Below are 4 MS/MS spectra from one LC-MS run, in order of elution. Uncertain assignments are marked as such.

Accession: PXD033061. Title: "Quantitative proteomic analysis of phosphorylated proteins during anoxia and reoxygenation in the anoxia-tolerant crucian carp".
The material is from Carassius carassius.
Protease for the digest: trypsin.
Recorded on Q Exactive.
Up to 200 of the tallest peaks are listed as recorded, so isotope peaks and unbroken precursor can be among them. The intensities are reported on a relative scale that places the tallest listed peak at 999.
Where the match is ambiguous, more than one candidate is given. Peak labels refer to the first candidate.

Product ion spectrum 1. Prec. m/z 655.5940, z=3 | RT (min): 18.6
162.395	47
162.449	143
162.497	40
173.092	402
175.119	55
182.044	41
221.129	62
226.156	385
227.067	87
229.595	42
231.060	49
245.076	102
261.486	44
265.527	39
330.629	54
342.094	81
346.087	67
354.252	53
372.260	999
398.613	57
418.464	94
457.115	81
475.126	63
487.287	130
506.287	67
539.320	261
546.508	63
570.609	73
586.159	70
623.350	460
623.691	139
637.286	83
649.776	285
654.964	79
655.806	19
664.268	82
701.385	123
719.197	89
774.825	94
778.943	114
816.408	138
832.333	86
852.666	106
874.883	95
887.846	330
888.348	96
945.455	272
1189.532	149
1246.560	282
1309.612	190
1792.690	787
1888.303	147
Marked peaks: 372.260 is y3 | 487.287 is y4 | 701.385 is y6 | 816.408 is y7 | 945.455 is y8 | 1189.532 is y10 | 774.825 is y13 2+ | 832.333 is y14 2+ | 1792.690 is y15 | 173.092 is b2 | 354.252 is y3-H2O | 887.846 is y15-H2O 2+ | 226.156 is int. PK | 227.067 is int. ED-H2O | 231.060 is int. DD | 245.076 is int. ED | 346.087 is int. DDD | 888.348 is y15-H2O 2+ iso1
Leading candidate: TAEDDDEDEEDDVDPKK, 99%

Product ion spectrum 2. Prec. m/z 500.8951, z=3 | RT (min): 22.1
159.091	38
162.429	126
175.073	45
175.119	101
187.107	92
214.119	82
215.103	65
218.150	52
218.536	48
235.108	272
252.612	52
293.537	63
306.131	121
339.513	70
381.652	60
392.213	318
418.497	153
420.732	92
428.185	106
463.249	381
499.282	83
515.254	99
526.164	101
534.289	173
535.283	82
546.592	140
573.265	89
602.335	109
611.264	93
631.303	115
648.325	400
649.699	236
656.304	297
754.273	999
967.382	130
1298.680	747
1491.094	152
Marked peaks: 218.150 is y2 | 392.213 is y4 | 463.249 is y5 | 534.289 is y6 | 648.325 is y7 | 526.164 is b4 | 754.273 is b6 | 967.382 is b8 | 631.303 is y7-NH3 | 428.185 is b4-H3PO4 | 656.304 is b6-H3PO4 | 187.107 is int. DV-CO | 214.119 is int. VN | 215.103 is int. DV
Leading candidate: S[+79.9663]RSDIDVNAASSAK, 55% or SRS[+79.9663]DIDVNAASSAK, 40%

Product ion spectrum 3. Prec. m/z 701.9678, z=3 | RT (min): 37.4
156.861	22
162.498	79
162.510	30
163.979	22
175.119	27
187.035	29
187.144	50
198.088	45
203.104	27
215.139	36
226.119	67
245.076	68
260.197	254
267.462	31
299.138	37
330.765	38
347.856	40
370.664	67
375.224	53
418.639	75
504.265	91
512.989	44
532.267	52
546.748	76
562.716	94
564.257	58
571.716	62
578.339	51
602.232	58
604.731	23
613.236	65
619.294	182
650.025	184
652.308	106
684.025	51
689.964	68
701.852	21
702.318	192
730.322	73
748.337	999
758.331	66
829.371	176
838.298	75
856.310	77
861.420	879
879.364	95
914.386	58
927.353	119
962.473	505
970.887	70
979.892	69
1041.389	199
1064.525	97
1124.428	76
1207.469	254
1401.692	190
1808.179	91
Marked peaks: 260.197 is y2 | 375.224 is y3 | 504.265 is y4 | 619.294 is y5 | 748.337 is y6 | 861.420 is y7 | 962.473 is y8 | 532.267 is y9 2+ | 856.310 is b7 | 927.353 is b8 | 1041.389 is b9 | 730.322 is y6-H2O | 226.119 is b2-NH3 | 758.331 is b7-H3PO4 | 838.298 is b7-H2O | 829.371 is b8-H3PO4 | 1124.428 is b10-H2O | 562.716 is b10-H2O 2+ | 613.236 is b11-H2O 2+ | 970.887 is b17-NH3 2+ | 187.144 is int. TI-CO | 203.104 is int. TT | 215.139 is int. TI | 245.076 is int. ED
Leading candidate: NKES[+79.9663]TESANTTIEDEDIK, 35% or NKES[+79.9663]TESANTTIEDEDLK, 35% or NKEST[+79.9663]ESANTTIEDEDIK, 25%

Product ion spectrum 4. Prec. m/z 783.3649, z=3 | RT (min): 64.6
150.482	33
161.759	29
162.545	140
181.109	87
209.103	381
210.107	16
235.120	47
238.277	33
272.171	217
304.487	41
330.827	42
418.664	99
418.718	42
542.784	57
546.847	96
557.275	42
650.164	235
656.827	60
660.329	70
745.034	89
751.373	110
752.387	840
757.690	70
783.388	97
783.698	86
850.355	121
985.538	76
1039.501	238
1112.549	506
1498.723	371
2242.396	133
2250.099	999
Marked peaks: 272.171 is y2 | 850.355 is y6 | 209.103 is b2 | 1112.549 is b11 | 656.827 is b13 2+ | 1498.723 is b15 | 752.387 is y6-H3PO4 | 1039.501 is y9-H3PO4 | 181.109 is a2 | 235.120 is int. PH | 210.107 is b2 iso1
Leading candidate: HAGPLVESSPHVTADPQWS[+79.9663]PR, 90%